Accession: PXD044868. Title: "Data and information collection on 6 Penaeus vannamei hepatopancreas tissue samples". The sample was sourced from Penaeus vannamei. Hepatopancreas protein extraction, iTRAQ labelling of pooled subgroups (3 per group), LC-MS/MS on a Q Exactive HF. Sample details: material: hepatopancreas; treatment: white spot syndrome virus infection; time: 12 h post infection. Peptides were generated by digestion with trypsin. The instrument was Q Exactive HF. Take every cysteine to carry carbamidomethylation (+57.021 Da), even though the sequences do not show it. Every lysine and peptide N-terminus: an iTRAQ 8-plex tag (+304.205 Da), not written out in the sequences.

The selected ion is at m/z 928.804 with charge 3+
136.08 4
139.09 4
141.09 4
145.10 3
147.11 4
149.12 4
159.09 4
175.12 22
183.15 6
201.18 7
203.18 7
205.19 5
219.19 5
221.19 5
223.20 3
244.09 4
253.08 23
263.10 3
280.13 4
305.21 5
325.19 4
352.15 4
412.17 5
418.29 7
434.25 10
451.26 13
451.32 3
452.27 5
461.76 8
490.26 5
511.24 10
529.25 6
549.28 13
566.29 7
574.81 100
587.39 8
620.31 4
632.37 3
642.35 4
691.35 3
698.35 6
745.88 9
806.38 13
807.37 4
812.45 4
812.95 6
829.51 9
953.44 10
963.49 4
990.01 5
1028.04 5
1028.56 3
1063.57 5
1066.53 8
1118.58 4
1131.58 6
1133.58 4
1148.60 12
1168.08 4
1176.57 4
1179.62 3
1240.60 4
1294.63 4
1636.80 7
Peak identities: y1 = 175.12, y3 = 451.26, y4 = 566.29, y7++ = 461.76, y9 = 1148.60, y9++ = 574.81, y12++ = 745.88, y16++ = 990.01, y19++ = 1118.58, b1 = 434.25, b2 = 549.28, b3 = 620.31, b4 = 691.35, b5 = 806.38, b6 = 953.44, b7 = 1066.53, b8 = 1179.62, b9 = 1294.63, b12 = 1636.80, y9-NH3 = 1131.58, b19-NH3++ = 1240.60, int(DQ) = 244.09, int(DF) = 263.10, imm Y = 136.08, intact tag = 305.21
Sequences that fit: {"EDAADFIIDQVDPESIRDYLR": 0.99}
Chemical formula: C115[13C]7H190N31[15N]O42 | Calculated monoisotopic mass: 2783.3921 Da | Share of listed intensity explained: 57% | Bonds covered: 14 of 20 | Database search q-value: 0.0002 | Protein: Aminopeptidase NAALADL1 (C7M84_003070, A0A423TP75) | Protein positions: 36-56 | Measured neutral mass: 2783.390 Da | Order not fixed by the main ion series: Q10-D12, P13-E14, S15-R17, Y19-L20